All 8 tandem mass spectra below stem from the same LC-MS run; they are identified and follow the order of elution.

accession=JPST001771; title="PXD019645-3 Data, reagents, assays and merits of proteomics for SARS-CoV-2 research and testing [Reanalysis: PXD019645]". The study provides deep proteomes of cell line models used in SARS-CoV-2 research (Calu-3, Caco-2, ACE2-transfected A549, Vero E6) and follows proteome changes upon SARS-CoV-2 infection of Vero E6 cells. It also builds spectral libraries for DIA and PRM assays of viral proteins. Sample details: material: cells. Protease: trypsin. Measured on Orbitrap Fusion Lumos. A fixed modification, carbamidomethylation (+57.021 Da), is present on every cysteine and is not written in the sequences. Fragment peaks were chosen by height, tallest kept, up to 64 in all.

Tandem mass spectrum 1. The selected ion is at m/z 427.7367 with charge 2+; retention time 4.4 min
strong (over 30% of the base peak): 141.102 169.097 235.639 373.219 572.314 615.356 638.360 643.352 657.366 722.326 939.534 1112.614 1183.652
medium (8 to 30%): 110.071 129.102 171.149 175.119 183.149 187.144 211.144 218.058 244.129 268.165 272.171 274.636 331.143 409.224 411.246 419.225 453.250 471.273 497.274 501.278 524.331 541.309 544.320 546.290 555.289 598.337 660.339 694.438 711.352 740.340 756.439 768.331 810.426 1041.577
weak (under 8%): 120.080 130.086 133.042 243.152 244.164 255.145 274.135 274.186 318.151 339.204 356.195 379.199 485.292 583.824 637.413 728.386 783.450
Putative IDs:
#1 CGIIHVR, probability 90%
Calculated monoisotopic mass: 853.4592 Da
Stretches of unproven order: none
Ions assigned:
175.119 → y1
524.331 → y4
218.058 → b2
411.246 → y3
694.438 → y6
331.143 → b3
110.071 → imm H
419.225 → precursor-NH3++
274.186 → y2
637.413 → y5
133.042 → a1
339.204 → y6-NH3++
Probably mixed in: RGTLSGAPAPPTR (3+, m/z 427.57): y3 373.219, y5 541.309, b6 572.314, y6 638.360, b7 643.352

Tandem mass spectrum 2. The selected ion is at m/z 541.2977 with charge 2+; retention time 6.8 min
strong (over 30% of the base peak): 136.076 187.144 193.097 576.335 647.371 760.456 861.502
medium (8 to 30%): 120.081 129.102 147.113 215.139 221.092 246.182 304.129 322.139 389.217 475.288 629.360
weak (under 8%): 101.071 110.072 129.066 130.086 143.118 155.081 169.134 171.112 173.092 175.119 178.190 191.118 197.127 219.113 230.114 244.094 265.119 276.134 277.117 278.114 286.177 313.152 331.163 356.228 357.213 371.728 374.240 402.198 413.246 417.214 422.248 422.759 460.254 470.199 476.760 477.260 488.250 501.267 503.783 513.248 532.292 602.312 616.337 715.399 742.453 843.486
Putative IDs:
#1 GYTLATTQVK, probability 99%
Calculated monoisotopic mass: 1080.5815 Da
Stretches of unproven order: G1-Y2
Ions assigned:
647.371 → y6
193.097 → a2
576.335 → y5
760.456 → y7
861.502 → y8
136.076 → imm Y
187.144 → int(TL-CO)
322.139 → b3
304.129 → b3-H2O
221.092 → b2
629.360 → y6-H2O
129.102 → y1-H2O
475.288 → y4
147.113 → y1
215.139 → int(TL)
246.182 → y2
197.127 → int(TL-H2O)
230.114 → int(TQ)
417.214 → b4-H2O
374.240 → y3
503.783 → y9-H2O++
356.228 → y3-H2O
532.292 → precursor-H2O++
130.086 → y1-NH3
101.071 → imm Q
402.198 → int(ATTQ)
331.163 → int(TTQ)
357.213 → y3-NH3
843.486 → y8-H2O
742.453 → y7-H2O
286.177 → int(TLA)
265.119 → int(YT)
422.248 → y8-H2O++
313.152 → int(TTQ-H2O)
488.250 → b5-H2O
371.728 → y7-H2O++
155.081 → int(AT-H2O)
173.092 → int(AT)

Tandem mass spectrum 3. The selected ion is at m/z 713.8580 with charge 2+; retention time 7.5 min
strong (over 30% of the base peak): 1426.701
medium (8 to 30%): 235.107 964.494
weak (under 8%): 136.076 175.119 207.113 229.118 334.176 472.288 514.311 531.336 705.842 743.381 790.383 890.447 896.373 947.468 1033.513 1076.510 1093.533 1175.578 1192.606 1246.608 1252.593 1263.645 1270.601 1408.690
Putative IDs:
#1 YAVEGFNDSLRR, probability 99%
Calculated monoisotopic mass: 1425.7001 Da
Stretches of unproven order: G5-D8, S9-R11
Ions assigned:
1426.701 → precursor
964.494 → y8
235.107 → b2
531.336 → y4
175.119 → y1
947.468 → y8-NH3
1076.510 → y9-NH3
207.113 → a2
1192.606 → y10
136.076 → imm Y
1093.533 → y9
1263.645 → y11
1175.578 → y10-NH3
334.176 → b3
1252.593 → b11
743.381 → y6-NH3
890.447 → y7-NH3
514.311 → y4-NH3
229.118 → int(VE)
1246.608 → y11-NH3
896.373 → b8

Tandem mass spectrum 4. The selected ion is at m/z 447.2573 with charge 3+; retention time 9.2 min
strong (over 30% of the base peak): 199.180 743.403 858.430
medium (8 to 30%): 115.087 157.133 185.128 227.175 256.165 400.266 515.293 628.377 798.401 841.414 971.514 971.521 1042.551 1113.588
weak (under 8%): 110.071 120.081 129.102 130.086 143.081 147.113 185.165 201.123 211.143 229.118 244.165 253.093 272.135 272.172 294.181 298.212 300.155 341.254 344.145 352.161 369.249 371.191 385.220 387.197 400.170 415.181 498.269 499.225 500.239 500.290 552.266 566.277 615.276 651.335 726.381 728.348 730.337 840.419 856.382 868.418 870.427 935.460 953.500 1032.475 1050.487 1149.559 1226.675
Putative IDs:
#1 LLAAIDDIDRPK, probability 99%
Calculated monoisotopic mass: 1338.7507 Da
Stretches of unproven order: none
Ions assigned:
858.430 → y7
199.180 → a2
743.403 → y6
628.377 → y5
971.514 → y8
515.293 → y4
157.133 → int(LA-CO)
1042.551 → y9
400.266 → y3
185.128 → int(LA)
1113.588 → y10
227.175 → b2
256.165 → int(LAA)
115.087 → int(AA-CO)
143.081 → int(AA)
344.145 → int(IDD)
229.118 → int(ID)
840.419 → y7-H2O
244.165 → y2
953.500 → y8-H2O
147.113 → y1
129.102 → y1-H2O
201.123 → int(ID-CO)
298.212 → b3
415.181 → int(AIDD)
300.155 → int(AID)
385.220 → int(IDR)
130.086 → y1-NH3
1226.675 → y11
726.381 → y6-NH3
369.249 → b4
341.254 → a4
498.269 → y4-NH3
371.191 → int(AAID)
272.135 → int(DR)

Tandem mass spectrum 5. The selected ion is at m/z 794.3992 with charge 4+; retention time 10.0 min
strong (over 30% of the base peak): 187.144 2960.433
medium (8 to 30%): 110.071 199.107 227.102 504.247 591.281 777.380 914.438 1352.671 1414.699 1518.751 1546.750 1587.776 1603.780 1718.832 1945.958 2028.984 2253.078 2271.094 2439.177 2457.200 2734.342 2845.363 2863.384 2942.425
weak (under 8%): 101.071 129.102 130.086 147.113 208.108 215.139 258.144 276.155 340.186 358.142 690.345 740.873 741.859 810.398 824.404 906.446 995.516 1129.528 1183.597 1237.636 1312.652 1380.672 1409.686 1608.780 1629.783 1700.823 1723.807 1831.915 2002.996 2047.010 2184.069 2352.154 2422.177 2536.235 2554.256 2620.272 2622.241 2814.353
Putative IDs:
#1 TIPELSVRPSELEDGHTALNTHSVSPMEK, probability 99%
Calculated monoisotopic mass: 3173.5663 Da
Stretches of unproven order: T1-I2, L5-E13, G15-H16, T17-L19, N20-T21, P26-M27
Ions assigned:
2960.433 → y27
187.144 → a2
2734.342 → y25
2942.425 → y27-H2O
2863.384 → y26
504.247 → y4
777.380 → y7
227.102 → int(PE)
110.071 → imm H
591.281 → y5
1414.699 → y13
199.107 → int(PE-CO)
2845.363 → y26-H2O
914.438 → y8
1129.528 → y10
215.139 → b2
1608.780 → y15
690.345 → y6
258.144 → y2-H2O
276.155 → y2
147.113 → y1
1723.807 → y16
129.102 → y1-H2O
358.142 → int(PME)
130.086 → y1-NH3
340.186 → int(IPE)

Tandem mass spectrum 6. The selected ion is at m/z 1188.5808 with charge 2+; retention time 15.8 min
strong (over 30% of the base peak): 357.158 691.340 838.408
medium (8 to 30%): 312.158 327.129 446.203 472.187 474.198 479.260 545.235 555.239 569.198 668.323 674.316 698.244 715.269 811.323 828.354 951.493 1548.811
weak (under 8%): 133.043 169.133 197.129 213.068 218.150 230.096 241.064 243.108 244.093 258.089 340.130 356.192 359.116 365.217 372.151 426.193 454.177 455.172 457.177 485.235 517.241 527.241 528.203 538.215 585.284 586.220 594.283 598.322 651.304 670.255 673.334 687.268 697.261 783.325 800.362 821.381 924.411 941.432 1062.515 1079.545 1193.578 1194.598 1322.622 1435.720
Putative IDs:
#1 CPVDNEILLENQLFPDNFAK, probability 99%
Calculated monoisotopic mass: 2375.1467 Da
Stretches of unproven order: C1-P2, A19-K20
Ions assigned:
691.340 → y6
357.158 → b3
838.408 → y7
715.269 → b6
698.244 → b6-NH3
479.260 → y4
472.187 → b4
555.239 → int(PVDNE)
674.316 → y6-NH3
474.198 → int(FPDN)
828.354 → b7
327.129 → int(PDN)
545.235 → int(PDNFA)
1548.811 → y13
811.323 → b7-NH3
951.493 → y8
569.198 → b5-NH3
668.323 → int(PVDNEI)
1435.720 → y12
365.217 → y3
258.089 → b2
924.411 → b8-NH3
359.116 → int(DNE)
821.381 → y7-NH3
586.220 → b5
169.133 → int(PV-CO)
1062.515 → y9-NH3
218.150 → y2
800.362 → a7
1322.622 → y11
941.432 → b8
697.261 → b6-H2O
133.043 → a1
594.283 → y5
485.235 → int(LENQ)
243.108 → int(NQ)
1193.578 → y10
673.334 → y6-H2O
197.129 → int(PV)
244.093 → int(NE)
230.096 → a2
356.192 → int(NQL)
1079.545 → y9
454.177 → b4-H2O
372.151 → int(ENQ)

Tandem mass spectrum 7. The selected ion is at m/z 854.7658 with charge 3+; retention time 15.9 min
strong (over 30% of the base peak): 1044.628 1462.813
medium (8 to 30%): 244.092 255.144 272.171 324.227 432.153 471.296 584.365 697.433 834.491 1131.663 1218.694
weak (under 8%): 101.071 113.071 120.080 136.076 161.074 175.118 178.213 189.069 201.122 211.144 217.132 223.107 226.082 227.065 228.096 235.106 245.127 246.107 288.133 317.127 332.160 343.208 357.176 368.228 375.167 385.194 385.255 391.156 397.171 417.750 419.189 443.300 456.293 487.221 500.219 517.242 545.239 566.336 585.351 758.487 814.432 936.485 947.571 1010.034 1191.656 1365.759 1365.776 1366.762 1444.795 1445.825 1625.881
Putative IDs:
#1 GMQDIFSASYPFSSPLHLQLAPR, probability 99%
Calculated monoisotopic mass: 2561.2737 Da
Stretches of unproven order: G1-M2, F6-S9, L18-Q19
Ions assigned:
1462.813 → y13
1044.628 → y9
1218.694 → y11
244.092 → int(QD)
1131.663 → y10
272.171 → y2
432.153 → b4
834.491 → y7
255.144 → y2-NH3
697.433 → y6
120.080 → imm F
1625.881 → y14
136.076 → imm Y
101.071 → imm Q
245.127 → int(PF)
217.132 → int(PF-CO)
161.074 → a2
189.069 → b2
1366.762 → y12 isotope
211.144 → int(PL)
343.208 → y3
317.127 → b3
246.107 → int(SAS)
517.242 → a5
1365.759 → y12
456.293 → y4
332.160 → int(PFS)
1444.795 → y13-H2O
228.096 → int(SAS-H2O)
545.239 → b5
175.118 → y1
235.106 → int(FS)
419.189 → int(ASYP)
566.336 → y10++
417.750 → y7++
357.176 → int(QDI)
947.571 → y8

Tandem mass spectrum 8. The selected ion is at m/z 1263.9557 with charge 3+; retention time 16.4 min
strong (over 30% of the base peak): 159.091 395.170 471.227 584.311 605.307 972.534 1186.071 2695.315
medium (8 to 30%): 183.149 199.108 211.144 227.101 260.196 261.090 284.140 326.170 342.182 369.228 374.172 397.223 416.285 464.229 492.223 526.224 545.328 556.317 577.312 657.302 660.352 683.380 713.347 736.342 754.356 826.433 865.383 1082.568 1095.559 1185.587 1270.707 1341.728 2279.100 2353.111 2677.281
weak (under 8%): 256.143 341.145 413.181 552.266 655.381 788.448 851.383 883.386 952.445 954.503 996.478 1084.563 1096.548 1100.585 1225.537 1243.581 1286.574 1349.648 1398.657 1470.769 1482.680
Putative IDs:
#1 EPWPLMELVPLDPENGQTSGEEAGLQPSKDEGVLK, probability 99%
Calculated monoisotopic mass: 3788.8455 Da
Stretches of unproven order: E1-P2, P4-M6, P10-D12, P13-E21, G24-L25, P27-S28, G32-V33, L34-K35
Ions assigned:
972.534 → y9
471.227 → int(PLME)
605.307 → b5-H2O
159.091 → imm W
584.311 → int(PLMEL)
2695.315 → y26
395.170 → b3-H2O
326.170 → int(PLD)
492.223 → b4-H2O
683.380 → int(PLMELV)
545.328 → y5
211.144 → int(PL)
2353.111 → y23-NH3
374.172 → int(LME)
183.149 → int(PL-CO)
1270.707 → y12
1082.568 → y10-H2O
660.352 → y6
1185.587 → y23++
342.182 → int(PLM)
416.285 → y4
736.342 → b6-H2O
1341.728 → y13
2677.281 → y26-H2O
526.224 → int(PENGQ)
397.223 → int(WPL)
1095.559 → b9
227.101 → b2
284.140 → int(PW)
199.108 → a2
261.090 → int(ME)
260.196 → y2
865.383 → b7-H2O
754.356 → b6
552.266 → int(PLDPE)
1100.585 → y10
1470.769 → y14
788.448 → y7
256.143 → int(PW-CO)
883.386 → b7
341.145 → int(PEN)
996.478 → b8
413.181 → b3